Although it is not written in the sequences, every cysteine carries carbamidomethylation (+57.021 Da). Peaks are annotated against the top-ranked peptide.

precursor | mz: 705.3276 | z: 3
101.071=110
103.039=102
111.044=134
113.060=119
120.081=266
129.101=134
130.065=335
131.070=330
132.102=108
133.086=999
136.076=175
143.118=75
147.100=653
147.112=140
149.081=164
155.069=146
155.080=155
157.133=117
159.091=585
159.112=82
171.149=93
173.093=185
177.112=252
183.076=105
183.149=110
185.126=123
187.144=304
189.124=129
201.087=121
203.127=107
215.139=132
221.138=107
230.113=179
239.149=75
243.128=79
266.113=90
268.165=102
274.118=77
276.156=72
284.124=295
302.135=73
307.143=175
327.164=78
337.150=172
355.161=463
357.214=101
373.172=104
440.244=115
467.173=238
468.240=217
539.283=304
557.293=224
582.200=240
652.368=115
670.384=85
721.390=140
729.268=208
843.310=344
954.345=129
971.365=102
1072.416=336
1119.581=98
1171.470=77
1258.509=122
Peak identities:
- imm. Q, 101.071
- imm. F, 120.081
- y1-18, 129.101
- y1, 147.112
- AI-28 internal, 157.133
- imm. W, 159.091
- a2, 173.093
- b2-18, 183.076
- AI internal, 185.126
- b2, 201.087
- TQ internal, 230.113
- WS internal, 274.118
- b3-18, 284.124
- b3, 302.135
- y2, 307.143
- b4-18, 355.161
- ATAI internal, 357.214
- b4, 373.172
- y3, 467.173
- b5-18, 468.240
- b6-18, 539.283
- b6, 557.293
- y4, 582.200
- b7-18, 652.368
- y5, 729.268
- y6, 843.310
- y7-17, 954.345
- y7, 971.365
- y8, 1072.416
- y10, 1258.509
Peptide call: EATAIAIWSVTQNFDCCK
Confidence: firm
Mods: only the fixed ones; Formula: C91H140N24O30S2; Mass error: +0.1 ppm; Intensity explained: 50%; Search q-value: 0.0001; Residues whose order the peaks leave open: E1-A2, I5-A6, I7-W8, S9-V10

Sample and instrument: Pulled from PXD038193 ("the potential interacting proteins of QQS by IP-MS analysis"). The biological source of the sample is Arabidopsis thaliana. The sample: material: anthers; time: flower stage 12-15; genotype: QQS overexpression (35S:QQS-GFP); extract: anti-GFP immunoprecipitation. Protease used: trypsin. Instrument: LTQ (fragmentation by HCD).